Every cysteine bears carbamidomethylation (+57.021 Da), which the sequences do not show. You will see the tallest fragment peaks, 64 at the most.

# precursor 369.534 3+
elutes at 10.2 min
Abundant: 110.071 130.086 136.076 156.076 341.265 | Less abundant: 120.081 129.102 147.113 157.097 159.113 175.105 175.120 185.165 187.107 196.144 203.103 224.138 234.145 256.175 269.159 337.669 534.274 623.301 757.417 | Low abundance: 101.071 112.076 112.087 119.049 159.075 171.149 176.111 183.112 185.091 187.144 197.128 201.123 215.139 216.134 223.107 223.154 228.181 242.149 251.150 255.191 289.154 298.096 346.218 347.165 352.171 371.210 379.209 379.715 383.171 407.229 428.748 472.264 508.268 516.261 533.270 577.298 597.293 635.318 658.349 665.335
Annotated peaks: 136.08 immonium Y | 130.09 y1-NH3+ | 129.10 y1-H2O+ | 147.11 y1+ | 757.42 y6+ | 187.11 y3++ | 379.21 y6++ | 223.11 a2+ | 658.35 y5+ | 472.26 y8++ | 112.09 immonium R-NH3 | 428.75 y7++
Proposed peptide: YSVVERPEK
How sure: confident
Not ruled out: none in contention
Theoretical neutral mass: 1105.5768 Da | Bond coverage: 6 of 8 | Precursor neutral mass: 1105.580 Da | Order taken from the database: E5-R6, P7-E8

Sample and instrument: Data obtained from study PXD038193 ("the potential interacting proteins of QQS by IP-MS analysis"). The sample was taken from Arabidopsis thaliana. Sample conditions: material: anthers; time: flower stage 12-15; genotype: QQS overexpression (35S:QQS-Flag); extract: anti-FLAG immunoprecipitation. The proteins underwent trypsin digestion. The instrument was LTQ, and the fragmentation method was HCD.